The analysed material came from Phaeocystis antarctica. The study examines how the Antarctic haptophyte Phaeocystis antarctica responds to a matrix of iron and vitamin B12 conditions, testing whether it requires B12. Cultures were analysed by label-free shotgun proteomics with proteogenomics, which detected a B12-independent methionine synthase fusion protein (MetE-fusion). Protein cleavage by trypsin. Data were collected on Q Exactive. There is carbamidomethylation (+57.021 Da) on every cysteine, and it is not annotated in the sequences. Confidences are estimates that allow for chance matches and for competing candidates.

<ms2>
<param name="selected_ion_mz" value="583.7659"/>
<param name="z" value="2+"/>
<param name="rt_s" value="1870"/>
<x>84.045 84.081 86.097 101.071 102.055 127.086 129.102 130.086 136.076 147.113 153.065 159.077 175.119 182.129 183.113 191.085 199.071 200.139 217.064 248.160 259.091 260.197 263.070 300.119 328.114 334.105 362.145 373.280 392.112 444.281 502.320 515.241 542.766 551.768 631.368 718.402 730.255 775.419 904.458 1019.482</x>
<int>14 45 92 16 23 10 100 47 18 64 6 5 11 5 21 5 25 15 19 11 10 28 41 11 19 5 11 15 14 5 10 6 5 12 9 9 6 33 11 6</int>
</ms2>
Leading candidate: M(+15.99)DEGSEELLK
Probability: 0.99
Modifications: oxidation on M1; Monoisotopic mass: 1165.5173 Da; Backbone bonds with an ion: 9 of 9; Neutral mass: 1165.517 Da; Stretches of unproven order: none
Assignments: 84.045 imm. E-H2O, 84.081 imm. K-NH3, 86.097 imm. L/I, 102.055 imm. E, 129.102 y1-H2O+, 130.086 y1-NH3+, 147.113 y1+, 199.071 b2-CH4SO+, 259.091 internal-EE, 260.197 y2+, 263.070 b2+, 328.114 b3-CH4SO+, 373.280 y3+, 392.112 b3+, 502.320 y4+, 551.768 p-CH4SO++, 631.368 y5+, 718.402 y6+, 730.255 b7-CH4SO+, 775.419 y7+, 904.458 y8+, 1019.482 y9+